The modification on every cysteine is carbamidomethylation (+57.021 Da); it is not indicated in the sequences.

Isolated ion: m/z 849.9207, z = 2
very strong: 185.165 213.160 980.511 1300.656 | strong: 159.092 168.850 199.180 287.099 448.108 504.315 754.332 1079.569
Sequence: DGNLGYVLINFSCAR
Match confidence: probable
Runners-up: -
Chemical formula: C74H115N21O23S
Theoretical neutral mass: 1697.8195 Da
Precursor mass error: +4.3 ppm
Bonds covered: 4 of 14
Neutral mass: 1697.827 Da
Peak annotations: y8 = 980.511, y9 = 1079.569, b3 = 287.099, y6 = 754.332

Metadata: The sample: organism: Plasmodium falciparum; strain: NF54; extract: streptavidin pull-down of biotinylated proteins; method: nanoLC-MS/MS Orbitrap Exploris 480 DDA positive mode. Protease: trypsin. Fragmentation was carried out by HCD.